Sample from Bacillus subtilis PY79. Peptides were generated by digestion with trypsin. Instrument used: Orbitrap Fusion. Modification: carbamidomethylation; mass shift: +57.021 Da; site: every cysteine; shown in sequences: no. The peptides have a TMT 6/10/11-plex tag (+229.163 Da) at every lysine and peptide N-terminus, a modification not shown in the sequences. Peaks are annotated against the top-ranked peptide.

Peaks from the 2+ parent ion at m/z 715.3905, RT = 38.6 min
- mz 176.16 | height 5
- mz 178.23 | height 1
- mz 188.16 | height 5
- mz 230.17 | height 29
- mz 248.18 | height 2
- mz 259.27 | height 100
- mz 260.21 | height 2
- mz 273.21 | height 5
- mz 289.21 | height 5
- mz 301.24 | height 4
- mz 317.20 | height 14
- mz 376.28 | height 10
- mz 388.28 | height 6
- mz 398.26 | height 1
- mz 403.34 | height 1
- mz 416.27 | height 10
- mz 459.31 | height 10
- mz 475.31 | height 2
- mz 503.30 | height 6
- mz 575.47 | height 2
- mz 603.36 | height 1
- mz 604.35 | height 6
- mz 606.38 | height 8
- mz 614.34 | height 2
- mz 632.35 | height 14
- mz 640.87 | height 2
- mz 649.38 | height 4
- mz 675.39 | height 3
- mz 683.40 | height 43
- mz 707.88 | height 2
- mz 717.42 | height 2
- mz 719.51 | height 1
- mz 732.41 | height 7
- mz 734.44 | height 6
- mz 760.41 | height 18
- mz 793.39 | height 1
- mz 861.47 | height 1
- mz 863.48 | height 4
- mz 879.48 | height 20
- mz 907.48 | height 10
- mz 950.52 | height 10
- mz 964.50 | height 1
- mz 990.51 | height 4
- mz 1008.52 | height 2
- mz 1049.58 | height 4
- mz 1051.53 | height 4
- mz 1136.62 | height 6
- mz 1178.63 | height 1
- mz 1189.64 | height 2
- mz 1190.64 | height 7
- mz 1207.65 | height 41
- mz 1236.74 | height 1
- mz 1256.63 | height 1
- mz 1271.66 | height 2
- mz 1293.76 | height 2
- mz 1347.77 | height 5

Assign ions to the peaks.
376.28 → y1
317.20 → b1
416.27 → b2
503.30 → b3
632.35 → b4
760.41 → b5
907.48 → b6
459.31 → y2-CH4SO
606.38 → y3-CH4SO
734.44 → y4-CH4SO
863.48 → y5-CH4SO
950.52 → y6-CH4SO
1049.58 → y7-CH4SO
398.26 → b2-H2O
614.34 → b4-H2O
990.51 → b7-CH4SO
289.21 → a1
388.28 → a2
475.31 → a3
604.35 → a4
732.41 → a5
879.48 → a6
683.40 → precursor-CH4SO++
230.17 → cleaved tag

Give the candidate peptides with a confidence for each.
SVSEQFM[Oxidation]K
How sure: almost certain

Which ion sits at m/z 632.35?
mz=632.35; ion=b4; description=the first 4 residues (SVSE), charge 1+

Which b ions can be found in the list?
b1, b2, b3, b4, b5 and b6.

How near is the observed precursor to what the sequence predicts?
The m/z calculates to 715.3917, so the error is -1.7 ppm.

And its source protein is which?
Bis(5'-nucleosyl)-tetraphosphatase PrpE [asymmetrical] (prpE, O31614), residues 112 to 119.